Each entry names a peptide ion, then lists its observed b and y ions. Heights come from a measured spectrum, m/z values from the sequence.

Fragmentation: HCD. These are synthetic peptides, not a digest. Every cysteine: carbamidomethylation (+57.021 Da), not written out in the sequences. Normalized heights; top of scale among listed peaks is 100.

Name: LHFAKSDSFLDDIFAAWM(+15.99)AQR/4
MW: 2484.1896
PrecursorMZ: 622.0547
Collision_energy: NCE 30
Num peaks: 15
175.119 22 y1
251.150 23 b2
303.178 10 y2
354.168 29 y5++
374.215 32 y3
425.205 12 y7++
521.250 53 y4
631.314 12 b11++
688.828 100 b12++
707.329 53 y5
745.370 73 b13++
778.366 50 y6
818.904 22 b14++
849.404 24 y7
854.422 12 b15++

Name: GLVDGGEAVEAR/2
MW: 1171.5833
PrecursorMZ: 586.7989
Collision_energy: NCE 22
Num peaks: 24
171.113 30 b2
175.119 3 y1
246.156 8 y2
270.181 31 b3
375.199 19 y3
385.208 16 b4
394.698 1 y8++
442.230 5 b5
452.212 2 y9++
474.267 14 y4
499.251 3 b6
501.746 69 y10++
545.304 23 y5
558.288 2 y11++
628.294 8 b7
674.347 10 y6
699.331 6 b8
731.368 18 y7
788.390 46 y8
798.399 7 b9
903.417 100 y9
927.442 2 b10
998.479 1 b11
1002.485 20 y10

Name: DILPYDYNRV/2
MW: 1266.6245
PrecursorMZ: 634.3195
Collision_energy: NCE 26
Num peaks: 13
229.118 45 b2
274.187 1 y2
342.202 9 b3
388.230 1 y3
415.196 1 y6++
439.255 1 b4
463.722 86 y7++
520.264 26 y8++
551.294 5 y4
666.321 10 y5
829.384 11 y6
926.437 100 y7
1039.521 10 y8

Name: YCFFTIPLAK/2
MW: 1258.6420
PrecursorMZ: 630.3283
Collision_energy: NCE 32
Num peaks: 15
147.113 4 y1
218.150 12 y2
324.101 49 b2
331.234 2 y3
428.287 100 y4
471.170 8 b3
541.371 9 y5
548.797 3 y9++
618.238 1 b4
642.419 20 y6
719.286 1 b5
789.487 35 y7
832.370 1 b6
936.555 51 y8
1096.586 6 y9

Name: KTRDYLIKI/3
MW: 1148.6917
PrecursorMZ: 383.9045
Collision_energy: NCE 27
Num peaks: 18
132.102 77 y1
193.629 2 b3++
251.143 11 b4++
260.197 74 y2
332.674 5 b5++
373.281 17 y3
386.251 3 b3
389.216 39 b6++
445.758 29 b7++
460.782 6 y7++
486.365 6 y4
501.278 13 b4
509.806 12 b8++
511.306 100 y8++
649.428 6 y5
664.341 8 b5
777.425 69 b6
890.509 71 b7

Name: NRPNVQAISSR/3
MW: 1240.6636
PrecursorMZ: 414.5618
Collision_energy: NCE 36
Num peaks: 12
175.119 28 y1
241.627 3 b4++
262.151 7 y2
271.151 19 b2
349.183 35 y3
462.267 32 y4
482.247 100 b4
533.304 57 y5
581.315 21 b5
661.363 11 y6
709.374 8 b6
780.411 2 b7

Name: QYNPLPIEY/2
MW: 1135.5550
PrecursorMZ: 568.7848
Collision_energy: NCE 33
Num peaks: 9
182.081 100 y1
292.129 12 b2
311.124 6 y2
406.172 25 b3
503.225 16 b4
521.261 17 y4
616.309 34 b5
713.362 7 b6
826.446 7 b7

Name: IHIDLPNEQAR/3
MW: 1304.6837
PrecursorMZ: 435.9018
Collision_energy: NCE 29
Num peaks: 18
175.119 17 y1
187.611 1 y3++
240.134 3 b4++
246.156 28 y2
251.150 43 b2
345.203 2 b6++
357.680 24 y6++
364.234 15 b3
374.215 34 y3
466.745 1 b8++
479.261 100 b4
503.257 47 y4
592.345 100 b5
617.300 56 y5
689.398 1 b6
714.353 12 y6
803.441 5 b7
932.484 1 b8

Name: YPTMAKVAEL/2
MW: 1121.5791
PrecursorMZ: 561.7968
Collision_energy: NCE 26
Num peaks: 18
132.102 11 y1
261.123 17 b2
332.182 2 y3
362.171 5 b3
381.215 1 y7++
431.739 4 y8++
480.265 100 y9++
493.212 3 b4
496.250 13 b9++
559.345 6 y5
564.249 3 b5
630.382 18 y6
692.344 2 b6
761.423 20 y7
791.412 4 b7
862.470 50 y8
959.523 12 y9
991.492 9 b9